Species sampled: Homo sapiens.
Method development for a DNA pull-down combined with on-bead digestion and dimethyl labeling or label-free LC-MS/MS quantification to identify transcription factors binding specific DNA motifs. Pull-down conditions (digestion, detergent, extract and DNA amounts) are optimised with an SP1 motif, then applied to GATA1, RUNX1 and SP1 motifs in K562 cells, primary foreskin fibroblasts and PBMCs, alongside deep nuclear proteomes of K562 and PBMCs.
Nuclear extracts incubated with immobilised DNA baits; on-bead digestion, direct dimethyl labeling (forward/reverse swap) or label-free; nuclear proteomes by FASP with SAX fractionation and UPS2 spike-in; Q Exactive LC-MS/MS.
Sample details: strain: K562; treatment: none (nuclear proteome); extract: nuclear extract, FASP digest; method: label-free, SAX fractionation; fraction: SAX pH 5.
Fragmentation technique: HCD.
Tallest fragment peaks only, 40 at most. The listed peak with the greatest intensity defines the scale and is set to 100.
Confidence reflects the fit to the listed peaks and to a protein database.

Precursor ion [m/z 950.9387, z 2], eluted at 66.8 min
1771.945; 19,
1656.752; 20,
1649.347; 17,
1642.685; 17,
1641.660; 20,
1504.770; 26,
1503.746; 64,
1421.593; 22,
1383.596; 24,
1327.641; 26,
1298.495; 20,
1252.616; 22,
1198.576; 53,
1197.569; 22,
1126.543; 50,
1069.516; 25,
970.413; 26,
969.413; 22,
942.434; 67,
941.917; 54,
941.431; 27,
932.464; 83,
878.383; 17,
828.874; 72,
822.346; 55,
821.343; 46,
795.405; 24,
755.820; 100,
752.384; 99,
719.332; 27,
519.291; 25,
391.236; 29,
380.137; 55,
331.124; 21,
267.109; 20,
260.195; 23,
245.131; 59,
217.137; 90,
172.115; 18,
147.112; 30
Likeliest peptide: MLSNEEAGHHFEQMLK (confidence 0.99)
Modifications: none
Elemental formula: C81H125N23O26S2
Precursor mass error: +1.1 ppm
Cleavages seen: 10 of 15
Protein: Nuclear pore complex protein Nup155 (NUP155, O75694)
Protein positions: 1010-1025
Taxon: Homo sapiens
Neutral mass: 1899.863 Da
Ion assignments:
| m/z | ion |
|---|---|
| 147.112 | y(1) |
| 217.137 | a(2) |
| 245.131 | b(2) |
| 260.195 | y(2) |
| 331.124 | internal SNE |
| 391.236 | y(3) |
| 519.291 | y(4) |
| 719.332 | y(12)-H2O 2+ |
| 755.820 | b(13) 2+ |
| 795.405 | y(6) |
| 821.343 | b(14) 2+ |
| 828.874 | y(14) 2+ |
| 932.464 | y(7) |
| 941.917 | prec-H2O 2+ |
| 942.434 | prec-NH3 2+ |
| 969.413 | b(9) |
| 970.413 | b(9) iso1 |
| 1069.516 | y(8) |
| 1126.543 | y(9) |
| 1197.569 | y(10) |
| 1641.660 | b(14) |
| 1656.752 | y(14) |